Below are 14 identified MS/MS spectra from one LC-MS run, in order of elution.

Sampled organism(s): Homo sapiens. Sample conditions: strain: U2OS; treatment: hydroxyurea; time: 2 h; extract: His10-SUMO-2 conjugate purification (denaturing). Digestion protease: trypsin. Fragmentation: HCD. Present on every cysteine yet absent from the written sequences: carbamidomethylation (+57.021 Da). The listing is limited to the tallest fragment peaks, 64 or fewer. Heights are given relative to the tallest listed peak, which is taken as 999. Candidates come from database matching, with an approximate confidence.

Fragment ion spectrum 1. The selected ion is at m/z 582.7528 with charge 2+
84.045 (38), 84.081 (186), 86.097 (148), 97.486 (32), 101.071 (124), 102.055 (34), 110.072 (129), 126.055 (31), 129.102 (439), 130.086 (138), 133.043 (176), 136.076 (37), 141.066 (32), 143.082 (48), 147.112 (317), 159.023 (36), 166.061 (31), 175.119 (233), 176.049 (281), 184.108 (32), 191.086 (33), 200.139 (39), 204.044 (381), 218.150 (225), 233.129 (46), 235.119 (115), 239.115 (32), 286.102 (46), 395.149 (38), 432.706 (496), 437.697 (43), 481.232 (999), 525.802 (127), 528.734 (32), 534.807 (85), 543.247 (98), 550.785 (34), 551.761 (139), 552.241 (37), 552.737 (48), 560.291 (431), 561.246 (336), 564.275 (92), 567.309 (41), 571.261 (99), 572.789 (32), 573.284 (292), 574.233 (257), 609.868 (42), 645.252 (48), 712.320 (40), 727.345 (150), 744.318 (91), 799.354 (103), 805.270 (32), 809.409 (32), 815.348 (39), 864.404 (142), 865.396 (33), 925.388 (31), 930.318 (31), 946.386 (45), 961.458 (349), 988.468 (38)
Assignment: [Carbamyl]-CPHCSYVAK (99%)
Order not shown by the fragments: S5-V7
Fragment assignments: y(8)++ (481.232), y(7)++ (432.706), y(1)-H2O+ (129.102), b(1)+ (204.044), y(8)+ (961.458), y(1)+ (147.112), a(1)+ (176.049), p-NH3++ (574.233), y(2)+ (218.150), Imm-K-NH3 (84.081), Imm-C(cam) (133.043), y(6)+ (727.345), y(7)+ (864.404), y(1)-NH3+ (130.086), Imm-H (110.072), int. PH (235.119), int. PHCSYV (744.318), y(5)+ (567.309), y(2)-H2O+ (200.139), int. PHC (395.149), Imm-Y (136.076)

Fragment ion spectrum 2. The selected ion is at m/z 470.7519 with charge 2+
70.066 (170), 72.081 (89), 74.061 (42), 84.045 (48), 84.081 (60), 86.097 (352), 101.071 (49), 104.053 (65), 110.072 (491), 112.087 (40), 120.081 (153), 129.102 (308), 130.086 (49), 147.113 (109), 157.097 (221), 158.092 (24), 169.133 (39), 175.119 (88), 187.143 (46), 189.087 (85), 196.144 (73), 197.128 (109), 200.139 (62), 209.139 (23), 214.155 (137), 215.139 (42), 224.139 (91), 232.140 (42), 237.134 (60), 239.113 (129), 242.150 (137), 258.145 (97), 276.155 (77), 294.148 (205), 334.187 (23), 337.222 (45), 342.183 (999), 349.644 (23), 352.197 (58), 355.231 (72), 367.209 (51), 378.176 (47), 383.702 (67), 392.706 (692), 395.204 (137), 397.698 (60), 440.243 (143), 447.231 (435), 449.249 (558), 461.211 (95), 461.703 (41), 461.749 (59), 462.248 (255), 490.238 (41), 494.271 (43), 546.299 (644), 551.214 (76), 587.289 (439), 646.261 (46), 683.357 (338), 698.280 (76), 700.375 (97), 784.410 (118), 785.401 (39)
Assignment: [Carbamyl]-LTHVNTGR (99%)
Order not shown by the fragments: N5-T6
Fragment assignments: y(6)++ (342.183), y(7)++ (392.706), y(5)+ (546.299), Imm-H (110.072), y(4)+ (447.231), Imm-L/I (86.097), y(6)+ (683.357), a(1)+ (129.102), b(1)+ (157.097), b(3)+ (395.204), int. TH (239.113), y(7)+ (784.410), b(2)+ (258.145), Imm-V (72.081), y(1)+ (175.119), int. HV (237.134), p-H2O++ (461.749), a(3)+ (367.209), b(4)+ (494.271), y(2)+ (232.140), Imm-T (74.061), Imm-R-NH3 (112.087), y(1)-NH3+ (158.092), int. HV-CO (209.139)

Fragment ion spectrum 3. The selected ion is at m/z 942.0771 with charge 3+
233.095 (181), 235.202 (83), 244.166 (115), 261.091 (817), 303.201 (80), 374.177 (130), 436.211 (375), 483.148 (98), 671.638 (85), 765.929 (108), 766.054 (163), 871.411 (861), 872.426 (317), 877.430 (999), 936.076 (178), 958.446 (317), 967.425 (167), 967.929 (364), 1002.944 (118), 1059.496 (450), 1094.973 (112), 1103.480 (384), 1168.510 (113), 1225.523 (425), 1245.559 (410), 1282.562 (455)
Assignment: MEIDESNAGSSKEEAGETSPADESGAPK at M+1 (90%)
Order not shown by the fragments: M1-E2, D4-E5, S6-N7, G9-A15, G16-E17, P20-A26, P27-K28
Fragment assignments: y(9)+ (871.411), b(2)+ (261.091), y(11)+ (1059.496), y(25)++ (1225.523), y(13)+ (1245.559), y(23)++ (1103.480), y(9)++ (436.211), y(20)++ isotope (967.929), y(10)+ (958.446), a(2)+ (233.095), p-NH3+++ (936.076), y(20)++ (967.425), b(3)+ (374.177), y(21)++ (1002.944), y(2)+ (244.166), y(23)-NH3++ (1094.973)

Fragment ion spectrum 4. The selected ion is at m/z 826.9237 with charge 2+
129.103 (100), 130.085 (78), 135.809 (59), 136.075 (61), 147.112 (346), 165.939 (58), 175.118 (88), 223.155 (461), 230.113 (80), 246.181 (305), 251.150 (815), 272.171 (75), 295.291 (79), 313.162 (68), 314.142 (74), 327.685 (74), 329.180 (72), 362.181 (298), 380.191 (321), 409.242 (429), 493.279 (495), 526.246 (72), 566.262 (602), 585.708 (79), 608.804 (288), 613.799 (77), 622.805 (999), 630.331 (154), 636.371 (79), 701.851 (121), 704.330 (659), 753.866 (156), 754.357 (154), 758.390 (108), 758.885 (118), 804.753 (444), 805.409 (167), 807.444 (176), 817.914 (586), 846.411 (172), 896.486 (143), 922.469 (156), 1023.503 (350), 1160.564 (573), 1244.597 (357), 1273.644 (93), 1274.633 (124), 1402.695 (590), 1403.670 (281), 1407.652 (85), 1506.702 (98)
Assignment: HIELHTDGNNIYVK (99%)
Order not shown by the fragments: G8-N9
Fragment assignments: b(11)++ (622.805), b(2)+ (251.150), b(12)++ (704.330), b(10)++ (566.262), y(12)+ (1402.695), p-H2O++ (817.914), y(10)+ (1160.564), b(4)+ (493.279), a(2)+ (223.155), y(3)+ (409.242), b(11)+ (1244.597), y(9)+ (1023.503), y(1)+ (147.112), b(3)+ (380.191), y(2)+ (246.181), b(3)-H2O+ (362.181), y(7)+ (807.444), b(7)+ (846.411), y(8)+ (922.469), b(13)++ (753.866), b(5)+ (630.331), y(12)++ (701.851), y(13)++ isotope (758.885), y(13)++ (758.390), y(1)-H2O+ (129.103), y(11)+ (1273.644), b(12)+ (1407.652), y(5)+ (636.371), y(1)-NH3+ (130.085), b(11)-H2O++ (613.799), Imm-Y (136.075)

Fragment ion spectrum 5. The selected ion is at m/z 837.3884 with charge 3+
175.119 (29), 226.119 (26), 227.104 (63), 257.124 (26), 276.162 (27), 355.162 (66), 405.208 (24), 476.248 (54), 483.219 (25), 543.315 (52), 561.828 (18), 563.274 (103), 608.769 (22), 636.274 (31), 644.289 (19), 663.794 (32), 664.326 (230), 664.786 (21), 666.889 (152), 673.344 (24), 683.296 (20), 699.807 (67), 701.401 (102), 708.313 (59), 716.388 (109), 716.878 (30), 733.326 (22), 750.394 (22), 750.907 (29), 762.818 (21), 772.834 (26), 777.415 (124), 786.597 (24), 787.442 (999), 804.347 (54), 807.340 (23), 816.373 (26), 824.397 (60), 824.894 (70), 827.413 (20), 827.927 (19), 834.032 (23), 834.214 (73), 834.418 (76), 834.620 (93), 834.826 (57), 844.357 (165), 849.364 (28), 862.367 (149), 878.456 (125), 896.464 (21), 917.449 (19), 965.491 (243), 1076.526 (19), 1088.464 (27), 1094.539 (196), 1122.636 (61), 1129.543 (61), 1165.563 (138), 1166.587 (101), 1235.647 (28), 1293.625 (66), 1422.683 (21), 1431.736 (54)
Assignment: EPHSPADQPEQQAESTLTSAETR at M+1 (90%)
Order not shown by the fragments: E1-P2, H3-Q8, P9-E10
Fragment assignments: y(9)+ (965.491), y(6)+ (664.326), y(10)+ (1094.539), b(8)-H2O+ (844.357), b(8)+ (862.367), y(11)+ (1165.563), y(8)+ (878.456), y(7)+ (777.415), y(5)+ (563.274), y(15)++ isotope (824.894), b(13)-NH3++ (699.807), int. QPE (355.162), y(12)+ (1293.625), b(2)+ (227.104), y(15)++ (824.397), b(13)++ (708.313), y(4)+ (476.248), b(12)-H2O++ (663.794), y(1)+ (175.119), y(2)+ (276.162), b(10)+ (1088.464), b(14)++ (772.834), int. QP (226.119), int. QQ (257.124), int. QPEQ (483.219), y(3)+ (405.208), b(15)-H2O++ (807.340), b(11)++ (608.769), int. PEQQAE (683.296), y(10)-H2O+ (1076.526)

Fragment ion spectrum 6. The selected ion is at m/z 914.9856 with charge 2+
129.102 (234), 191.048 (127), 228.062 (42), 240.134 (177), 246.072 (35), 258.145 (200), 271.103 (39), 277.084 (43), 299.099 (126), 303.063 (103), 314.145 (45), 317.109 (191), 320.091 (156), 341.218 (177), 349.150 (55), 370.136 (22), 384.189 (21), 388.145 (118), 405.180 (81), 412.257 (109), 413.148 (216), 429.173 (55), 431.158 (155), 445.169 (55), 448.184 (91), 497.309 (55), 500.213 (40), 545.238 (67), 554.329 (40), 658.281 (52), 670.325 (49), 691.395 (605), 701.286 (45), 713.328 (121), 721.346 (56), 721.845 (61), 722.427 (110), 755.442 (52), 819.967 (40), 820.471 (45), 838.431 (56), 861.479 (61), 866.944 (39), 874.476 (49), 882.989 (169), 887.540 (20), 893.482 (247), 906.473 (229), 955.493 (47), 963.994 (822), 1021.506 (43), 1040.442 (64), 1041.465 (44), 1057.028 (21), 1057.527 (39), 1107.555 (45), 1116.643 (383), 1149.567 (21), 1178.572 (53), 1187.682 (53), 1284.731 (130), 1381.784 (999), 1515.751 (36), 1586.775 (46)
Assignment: [Carbamyl]-M[Oxidation]EKPPAPPSLPAGPPGVK (99%)
Order not shown by the fragments: P7-L10, P11-A12, P14-K18
Fragment assignments: y(15)+ (1381.784), y(15)++ (691.395), y(12)+ (1116.643), y(1)-H2O+ (129.102), p-NH3++ (906.473), int. EK (258.145), int. EK-H2O (240.134), p-CH4SO++ (882.989), b(2)+ (320.091), b(3)-NH3+ (431.158), y(14)+ (1284.731), b(1)+ (191.048), b(6)+ (713.328), y(8)+ (722.427), b(3)+ (448.184), b(4)+ (545.238), y(5)+ (497.309), y(13)+ (1187.682), y(16)++ (755.442), b(10)+ (1107.555), y(17)++ isotope (820.471), y(17)++ (819.967), y(6)+ (554.329), b(3)-CH4SO+ (384.189)

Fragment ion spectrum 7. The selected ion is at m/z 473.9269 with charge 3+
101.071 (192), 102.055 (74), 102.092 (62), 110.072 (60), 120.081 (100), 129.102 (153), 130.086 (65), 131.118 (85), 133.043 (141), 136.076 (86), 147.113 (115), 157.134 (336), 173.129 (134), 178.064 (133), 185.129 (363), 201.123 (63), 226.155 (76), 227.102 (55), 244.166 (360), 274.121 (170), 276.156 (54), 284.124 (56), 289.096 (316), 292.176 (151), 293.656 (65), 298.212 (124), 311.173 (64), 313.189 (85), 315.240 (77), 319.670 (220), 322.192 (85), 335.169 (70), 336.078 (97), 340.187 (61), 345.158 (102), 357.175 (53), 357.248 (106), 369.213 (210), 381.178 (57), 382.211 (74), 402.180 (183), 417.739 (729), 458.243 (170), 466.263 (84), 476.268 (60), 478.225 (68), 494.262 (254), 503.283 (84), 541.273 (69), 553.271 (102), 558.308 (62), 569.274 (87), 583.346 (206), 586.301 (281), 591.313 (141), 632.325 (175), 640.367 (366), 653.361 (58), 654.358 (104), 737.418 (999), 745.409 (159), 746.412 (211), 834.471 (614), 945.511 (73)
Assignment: LALCQPPGPELPK (99%)
Order not shown by the fragments: L1-A2, P9-E10
Fragment assignments: y(7)+ (737.418), y(8)++ (417.739), y(8)+ (834.471), y(6)+ (640.367), b(2)+ (185.129), y(2)+ (244.166), a(2)+ (157.134), int. CQ (289.096), b(5)+ (586.301), int. PGPEL (494.262), y(7)++ (369.213), y(5)+ (583.346), Imm-Q (101.071), int. LCQ (402.180), b(4)+ (458.243), int. LC (274.121), y(1)-H2O+ (129.102), y(5)++ (292.176), int. PPGPEL (591.313), Imm-C(cam) (133.043), b(3)+ (298.212), y(1)+ (147.113), y(3)+ (357.248), int. ALC (345.158), y(10)-NH3++ (553.271), b(5)-NH3+ (569.274), y(2)-H2O+ (226.155), Imm-E (102.055), y(9)-NH3+ (945.511), y(1)-NH3+ (130.086), a(5)+ (558.308), int. PEL (340.187), int. PGPE (381.178), int. GPE (284.124), int. PE (227.102)

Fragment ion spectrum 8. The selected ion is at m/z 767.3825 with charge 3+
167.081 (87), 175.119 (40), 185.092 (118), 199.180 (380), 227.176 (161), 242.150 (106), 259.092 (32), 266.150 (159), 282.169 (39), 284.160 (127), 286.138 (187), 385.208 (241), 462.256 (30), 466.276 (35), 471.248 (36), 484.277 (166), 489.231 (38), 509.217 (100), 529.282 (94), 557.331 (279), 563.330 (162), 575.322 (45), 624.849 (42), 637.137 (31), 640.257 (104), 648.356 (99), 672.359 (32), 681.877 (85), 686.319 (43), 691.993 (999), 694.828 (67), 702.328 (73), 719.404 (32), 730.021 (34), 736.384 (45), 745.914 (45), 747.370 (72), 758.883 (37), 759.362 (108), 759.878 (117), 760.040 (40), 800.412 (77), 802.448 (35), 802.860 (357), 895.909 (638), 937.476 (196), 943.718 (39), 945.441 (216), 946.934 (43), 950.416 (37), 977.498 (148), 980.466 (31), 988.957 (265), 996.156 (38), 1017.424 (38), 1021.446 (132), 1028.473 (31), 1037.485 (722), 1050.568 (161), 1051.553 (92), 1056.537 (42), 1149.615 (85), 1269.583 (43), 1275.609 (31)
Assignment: LLPSVWSESEDGAGSPPPYRR (90%)
Order not shown by the fragments: S9-D11, G12-R20
Fragment assignments: y(19)+++ (691.993), y(19)++ (1037.485), y(16)++ (895.909), a(2)+ (199.180), y(15)++ (802.860), y(18)++ (988.957), y(17)++ (945.441), b(2)+ (227.176), int. PSV-H2O (266.150), int. PSV (284.160), y(14)++ (759.362), y(10)++ (529.282), y(13)++ (694.828), y(13)-NH3++ (686.319), y(1)+ (175.119), y(19)-H2O++ (1028.473)

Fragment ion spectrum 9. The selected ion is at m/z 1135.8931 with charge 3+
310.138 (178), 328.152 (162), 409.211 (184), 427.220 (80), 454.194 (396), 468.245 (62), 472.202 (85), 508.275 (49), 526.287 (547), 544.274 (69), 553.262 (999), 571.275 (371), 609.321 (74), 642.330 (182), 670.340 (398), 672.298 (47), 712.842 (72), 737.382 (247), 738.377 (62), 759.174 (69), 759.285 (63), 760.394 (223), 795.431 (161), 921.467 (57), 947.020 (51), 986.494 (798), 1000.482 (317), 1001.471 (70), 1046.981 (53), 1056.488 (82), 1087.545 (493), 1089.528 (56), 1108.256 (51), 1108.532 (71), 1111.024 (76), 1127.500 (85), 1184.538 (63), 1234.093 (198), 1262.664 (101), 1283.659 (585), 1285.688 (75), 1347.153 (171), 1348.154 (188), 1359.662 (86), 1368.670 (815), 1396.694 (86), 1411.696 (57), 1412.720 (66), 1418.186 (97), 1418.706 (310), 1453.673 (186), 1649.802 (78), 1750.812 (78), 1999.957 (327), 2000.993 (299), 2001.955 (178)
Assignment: [Carbamyl]-TPETVVPTAPELQPSTSTDQPVTPEPTSQATR (90%)
Order not shown by the fragments: T1-T4, P7-A9, P10-Q13, P14-D19, P21-V22, P24-E25, P26-R32
Fragment assignments: b(5)-H2O+ (553.262), y(26)++ (1368.670), y(9)+ (986.494), y(12)+ (1283.659), int. PETVV (526.287), y(10)+ (1087.545), b(6)+ (670.340), b(4)-H2O+ (454.194), b(5)+ (571.275), y(19)+ (1999.957), y(19)++ (1000.482), y(7)+ (760.394), y(23)++ (1234.093), y(12)++ (642.330), int. PET-H2O (310.138), int. PET (328.152), y(27)++ (1418.186), y(26)-H2O++ (1359.662), b(4)+ (472.202), int. PETV (427.220), int. PTAPEL (609.321), y(10)++ (544.274), int. PELQ (468.245), b(9)-H2O+ (921.467), y(13)+ (1411.696)

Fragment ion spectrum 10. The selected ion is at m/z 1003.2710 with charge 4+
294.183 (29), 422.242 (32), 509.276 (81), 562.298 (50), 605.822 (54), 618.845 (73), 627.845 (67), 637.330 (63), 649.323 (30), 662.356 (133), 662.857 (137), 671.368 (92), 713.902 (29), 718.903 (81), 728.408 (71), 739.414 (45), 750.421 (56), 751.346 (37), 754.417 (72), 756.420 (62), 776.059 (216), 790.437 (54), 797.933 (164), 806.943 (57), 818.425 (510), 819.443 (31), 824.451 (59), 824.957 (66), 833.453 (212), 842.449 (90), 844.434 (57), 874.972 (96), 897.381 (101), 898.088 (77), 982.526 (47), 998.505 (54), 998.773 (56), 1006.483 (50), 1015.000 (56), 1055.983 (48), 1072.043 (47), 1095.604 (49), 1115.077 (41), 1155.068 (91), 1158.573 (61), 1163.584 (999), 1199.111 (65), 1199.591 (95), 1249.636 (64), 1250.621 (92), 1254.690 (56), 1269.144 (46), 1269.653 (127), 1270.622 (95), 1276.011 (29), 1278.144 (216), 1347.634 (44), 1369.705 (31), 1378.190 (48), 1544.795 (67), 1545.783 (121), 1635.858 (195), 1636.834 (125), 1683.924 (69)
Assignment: SPPVQPHTPVTISLGTAPSLQNNQPVEFNHAINYVNK at M+1 (90%)
Order not shown by the fragments: S1-Q5, P6-T8, P9-I12, S19-L20, Q21-Q24, P25-A31, N33-K37
Fragment assignments: y(20)++ (1163.584), y(20)+++ (776.059), y(23)++ (1278.144), b(17)-H2O++ (833.453), b(16)-H2O++ (797.933), b(13)-NH3++ (662.857), b(13)-H2O++ (662.356), y(23)-NH3++ (1269.653), b(13)++ (671.368), y(20)-NH3++ (1155.068), b(17)++ (842.449), b(14)-H2O++ (718.903), b(5)+ (509.276), b(12)-H2O++ (618.845), b(17)+ (1683.924), y(13)+ (1544.795), b(12)++ (627.845), y(21)++ (1199.111), y(22)++ (1249.636), y(5)+ (637.330), b(15)++ (756.420), b(8)+ (844.434), b(16)++ (806.943), b(12)+ (1254.690), p-NH3++++ (998.773), y(6)+ (750.421), y(17)++ (1015.000), p-H2O++++ (998.505), b(11)-H2O++ (562.298), y(17)-NH3++ (1006.483), y(25)++ (1378.190), b(20)-NH3++ (982.526), y(23)-H2O++ (1269.144), y(19)++ (1115.077), int. PPVQ (422.242), y(25)-NH3++ (1369.705), int. PPV (294.183)

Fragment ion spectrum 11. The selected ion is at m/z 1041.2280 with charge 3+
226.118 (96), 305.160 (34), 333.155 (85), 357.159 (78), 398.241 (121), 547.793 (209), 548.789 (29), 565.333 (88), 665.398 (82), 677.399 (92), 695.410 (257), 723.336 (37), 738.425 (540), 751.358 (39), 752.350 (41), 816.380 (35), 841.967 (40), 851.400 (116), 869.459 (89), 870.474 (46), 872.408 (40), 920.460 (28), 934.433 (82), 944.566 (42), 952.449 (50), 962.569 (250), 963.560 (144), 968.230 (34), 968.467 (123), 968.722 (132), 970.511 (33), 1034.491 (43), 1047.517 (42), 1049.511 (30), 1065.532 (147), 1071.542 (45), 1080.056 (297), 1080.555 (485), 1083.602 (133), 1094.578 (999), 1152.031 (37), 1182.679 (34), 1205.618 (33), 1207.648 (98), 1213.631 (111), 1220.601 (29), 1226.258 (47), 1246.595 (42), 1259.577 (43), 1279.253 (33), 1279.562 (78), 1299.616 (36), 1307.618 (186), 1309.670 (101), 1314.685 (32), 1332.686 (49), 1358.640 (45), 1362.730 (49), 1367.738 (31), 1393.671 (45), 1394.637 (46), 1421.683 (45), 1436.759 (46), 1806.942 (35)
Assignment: VVAQPSLPAVPQQSGGPAQTLPQMPAGPQIR at M+1 (90%)
Order not shown by the fragments: V1-Q4, P5-L7, P8-V10, P11-A18, Q19-T20, P22-Q23, P25-R31
Fragment assignments: y(10)+ (1094.578), y(7)+ (738.425), y(21)++ isotope (1080.555), y(21)++ (1080.056), b(7)+ (695.410), b(10)+ (962.569), y(10)++ (547.793), b(4)+ (398.241), y(24)++ (1213.631), y(11)+ (1207.648), int. QP (226.118), b(7)-H2O+ (677.399), y(8)+ (869.459), int. PSLPAV (565.333), int. PQM (357.159), y(13)+ (1436.759), y(21)-NH3++ (1071.542), b(10)-H2O+ (944.566)

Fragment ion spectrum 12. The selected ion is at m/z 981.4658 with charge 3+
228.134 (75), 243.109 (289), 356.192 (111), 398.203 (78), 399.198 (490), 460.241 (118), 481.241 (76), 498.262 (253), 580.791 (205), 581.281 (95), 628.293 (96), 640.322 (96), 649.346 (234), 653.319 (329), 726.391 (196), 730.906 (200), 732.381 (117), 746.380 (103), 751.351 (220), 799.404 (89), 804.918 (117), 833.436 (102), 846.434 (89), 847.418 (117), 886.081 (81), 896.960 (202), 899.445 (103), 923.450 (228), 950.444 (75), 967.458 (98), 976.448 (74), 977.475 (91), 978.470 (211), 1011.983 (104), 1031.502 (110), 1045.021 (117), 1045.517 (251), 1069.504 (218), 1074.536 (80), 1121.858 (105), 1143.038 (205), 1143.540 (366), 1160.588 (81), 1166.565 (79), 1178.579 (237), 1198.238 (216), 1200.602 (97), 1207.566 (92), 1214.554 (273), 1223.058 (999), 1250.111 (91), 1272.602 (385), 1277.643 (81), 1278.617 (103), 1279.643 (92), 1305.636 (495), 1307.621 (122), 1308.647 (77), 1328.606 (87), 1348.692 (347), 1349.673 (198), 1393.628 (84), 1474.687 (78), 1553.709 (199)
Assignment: [Carbamyl]-LNQVCFDDDGTSSPQDRLTLSQFQK (90%)
Order not shown by the fragments: N2-Q3, G10-S13, P14-K25
Fragment assignments: y(21)++ (1223.058), b(3)+ (399.198), y(22)++ (1272.602), y(20)++ isotope (1143.540), y(21)-NH3++ (1214.554), b(4)+ (498.262), y(19)++ (1069.504), y(20)++ (1143.038), y(16)++ (896.960), y(12)++ (730.906), y(18)++ (1011.983), y(7)-H2O+ (833.436), y(24)++ (1393.628), b(4)-NH3+ (481.241)

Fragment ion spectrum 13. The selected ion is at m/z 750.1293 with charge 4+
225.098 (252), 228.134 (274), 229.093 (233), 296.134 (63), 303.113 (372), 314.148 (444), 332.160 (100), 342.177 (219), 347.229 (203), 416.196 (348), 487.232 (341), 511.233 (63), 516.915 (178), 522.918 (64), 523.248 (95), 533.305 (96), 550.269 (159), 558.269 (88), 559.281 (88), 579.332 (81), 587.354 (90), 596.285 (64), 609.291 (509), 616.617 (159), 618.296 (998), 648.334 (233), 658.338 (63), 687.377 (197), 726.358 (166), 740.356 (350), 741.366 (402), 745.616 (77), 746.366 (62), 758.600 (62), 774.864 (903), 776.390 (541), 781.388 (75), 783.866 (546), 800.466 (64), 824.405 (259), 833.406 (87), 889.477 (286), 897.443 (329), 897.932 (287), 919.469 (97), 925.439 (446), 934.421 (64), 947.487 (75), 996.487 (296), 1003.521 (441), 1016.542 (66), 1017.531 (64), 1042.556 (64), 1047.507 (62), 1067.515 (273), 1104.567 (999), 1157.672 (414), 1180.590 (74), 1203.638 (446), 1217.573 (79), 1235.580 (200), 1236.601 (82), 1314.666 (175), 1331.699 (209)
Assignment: HSAPSMVHSSLTPFSVQVTNIQDWSLK at M+1 (90%)
Order not shown by the fragments: H1-S2, P4-S9, L11-T12, P13-F14, S25-K27
Fragment assignments: y(9)+ (1104.567), b(12)++ (618.296), b(15)-H2O++ (774.864), b(15)++ (783.866), y(6)+ (776.390), b(12)-H2O++ (609.291), y(10)+ (1203.638), int. PFS-H2O (314.148), y(8)+ (1003.521), b(14)++ (740.356), b(17)++ (897.443), y(7)+ (889.477), int. VQ (228.134), b(16)-H2O++ (824.405), b(2)+ (225.098), y(5)+ (648.334), y(11)+ (1331.699), y(3)+ (347.229), b(12)+ (1235.580), y(11)-NH3+ (1314.666), int. PFS (332.160), y(4)+ (533.305), b(15)+++ isotope (523.248), b(16)++ (833.406), b(12)-H2O+ (1217.573), p-NH3++++ (745.616), b(15)+++ (522.918), b(9)+ (934.421), b(3)+ (296.134), b(10)++ (511.233)

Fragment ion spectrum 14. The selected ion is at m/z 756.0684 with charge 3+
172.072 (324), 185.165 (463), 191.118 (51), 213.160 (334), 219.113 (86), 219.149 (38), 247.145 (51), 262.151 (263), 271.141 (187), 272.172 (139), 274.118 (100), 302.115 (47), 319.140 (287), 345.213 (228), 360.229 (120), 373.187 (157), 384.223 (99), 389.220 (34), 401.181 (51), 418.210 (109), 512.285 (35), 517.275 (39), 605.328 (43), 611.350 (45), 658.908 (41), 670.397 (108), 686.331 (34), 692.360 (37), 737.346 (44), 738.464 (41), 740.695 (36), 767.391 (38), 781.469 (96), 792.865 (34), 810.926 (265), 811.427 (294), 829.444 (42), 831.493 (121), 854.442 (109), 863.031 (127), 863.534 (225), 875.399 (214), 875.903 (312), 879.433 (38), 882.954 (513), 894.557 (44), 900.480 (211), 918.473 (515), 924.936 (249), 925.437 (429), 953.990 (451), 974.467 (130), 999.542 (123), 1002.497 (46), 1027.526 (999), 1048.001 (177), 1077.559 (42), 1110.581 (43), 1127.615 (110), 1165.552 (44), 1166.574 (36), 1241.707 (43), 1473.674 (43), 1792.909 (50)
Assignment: IVFAAGSPFLRDQFLLNDSR (90%)
Order not shown by the fragments: I1-V2, P8-D18, S19-R20
Fragment assignments: y(18)++ (1027.526), y(16)++ (918.473), y(15)++ (882.954), a(2)+ (185.165), y(17)++ (953.990), b(2)+ (213.160), y(13)++ isotope (811.427), y(13)++ (810.926), y(2)+ (262.151), b(3)+ (360.229), y(14)++ (854.442), int. FA (219.113), int. VF (247.145), int. FA-CO (191.118), int. VF-CO (219.149), int. QFL (389.220)